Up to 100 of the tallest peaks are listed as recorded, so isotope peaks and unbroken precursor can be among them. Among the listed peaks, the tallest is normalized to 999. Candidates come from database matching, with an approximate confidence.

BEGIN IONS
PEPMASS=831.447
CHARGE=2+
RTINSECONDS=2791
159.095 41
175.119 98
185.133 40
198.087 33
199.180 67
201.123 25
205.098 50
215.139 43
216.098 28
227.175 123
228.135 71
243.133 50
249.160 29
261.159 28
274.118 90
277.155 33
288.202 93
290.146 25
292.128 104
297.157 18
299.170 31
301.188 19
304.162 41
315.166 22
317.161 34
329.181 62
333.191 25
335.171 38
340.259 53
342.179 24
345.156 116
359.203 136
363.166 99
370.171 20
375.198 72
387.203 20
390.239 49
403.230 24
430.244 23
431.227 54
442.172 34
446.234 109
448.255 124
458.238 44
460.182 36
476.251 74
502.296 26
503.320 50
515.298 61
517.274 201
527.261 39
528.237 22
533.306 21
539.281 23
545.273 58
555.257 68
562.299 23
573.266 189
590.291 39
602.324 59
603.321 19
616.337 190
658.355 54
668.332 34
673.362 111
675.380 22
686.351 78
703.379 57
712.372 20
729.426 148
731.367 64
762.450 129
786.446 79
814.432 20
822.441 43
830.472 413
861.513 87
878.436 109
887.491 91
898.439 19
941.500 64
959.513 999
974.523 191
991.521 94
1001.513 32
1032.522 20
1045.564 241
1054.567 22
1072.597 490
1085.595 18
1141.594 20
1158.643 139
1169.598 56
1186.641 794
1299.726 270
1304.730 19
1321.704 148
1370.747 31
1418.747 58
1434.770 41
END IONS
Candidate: FGSALNIETLVAAAER
How sure: very high, 99%
Formula: C73H120N20O24
Monoisotopic mass: 1660.8784 Da
Cleavages seen: 13 of 15
Observed mass: 1660.879 Da
Residues whose order the peaks leave open: F1-G2, E8-T9
Peaks accounted for: 175.12 y1 | 198.09 int. GSA-H2O | 205.10 b2 | 215.14 int. TL | 216.10 int. GSA | 228.14 int. LN | 243.13 int. IE | 274.12 b3-H2O | 292.13 b3 | 299.17 int. ALN | 304.16 y2 | 329.18 int. GSAL | 335.17 a4 | 345.16 b4-H2O | 363.17 b4 | 375.20 y3 | 446.23 y4 | 448.26 a5 | 458.24 b5-H2O | 476.25 b5 | 517.27 y5 | 562.30 a6 | 573.27 b6-NH3 | 590.29 b6 | 616.34 y6 | 675.38 a7 | 686.35 b7-NH3 | 703.38 b7 | 729.43 y7 | 822.44 p-H2O²⁺ | 941.50 y9-H2O | 959.51 y9 | 1072.60 y10 | 1169.60 y11-NH3 | 1186.64 y11 | 1299.73 y12 | 1370.75 y13

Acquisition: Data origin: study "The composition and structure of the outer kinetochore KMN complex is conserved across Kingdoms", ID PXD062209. Sample origin: Arabidopsis thaliana. Peptides were produced with trypsin as the protease. Recorded on Q Exactive.